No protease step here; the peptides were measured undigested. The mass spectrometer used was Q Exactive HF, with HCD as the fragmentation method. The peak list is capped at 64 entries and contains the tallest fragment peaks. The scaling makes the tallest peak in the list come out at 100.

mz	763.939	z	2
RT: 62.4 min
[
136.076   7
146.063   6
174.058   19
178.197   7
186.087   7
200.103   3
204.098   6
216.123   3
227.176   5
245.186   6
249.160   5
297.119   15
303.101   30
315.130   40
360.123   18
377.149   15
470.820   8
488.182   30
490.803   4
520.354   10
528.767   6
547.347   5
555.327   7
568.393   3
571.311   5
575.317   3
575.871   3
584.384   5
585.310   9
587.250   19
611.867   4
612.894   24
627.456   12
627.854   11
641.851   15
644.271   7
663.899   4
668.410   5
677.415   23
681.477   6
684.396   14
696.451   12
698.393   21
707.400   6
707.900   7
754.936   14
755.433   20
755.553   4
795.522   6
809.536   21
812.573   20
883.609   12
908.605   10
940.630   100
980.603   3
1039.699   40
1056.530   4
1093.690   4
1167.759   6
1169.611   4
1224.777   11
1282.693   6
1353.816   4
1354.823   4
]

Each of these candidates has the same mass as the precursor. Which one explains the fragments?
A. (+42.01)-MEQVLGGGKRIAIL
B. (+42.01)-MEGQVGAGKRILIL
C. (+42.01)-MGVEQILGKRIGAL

B, i.e. (+42.01)-MEGQVGAGKRILIL.

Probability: 99%
Fragment annotation:
mz,ion
245.19,y2
627.46,y5
755.55,y6
812.57,y7
883.61,y8
940.63,y9
470.82,y9++
1039.70,y10
520.35,y10++
1167.76,y11
584.38,y11++
1224.78,y12
612.89,y12++
1353.82,y13
677.42,y13++
174.06,b1
303.10,b2
360.12,b3
488.18,b4
587.25,b5
644.27,b6
1056.53,b10
528.77,b10++
1169.61,b11
585.31,b11++
1282.69,b12
641.85,b12++
698.39,b13++
227.18,y2-H2O
575.87,y11-NH3++
668.41,y13-H2O++
146.06,a1
754.94,precursor-H2O++
755.43,precursor-NH3++
186.09,GQ internal
297.12,EGQ-H2O internal
315.13,EGQ internal
1354.82,y13 M+1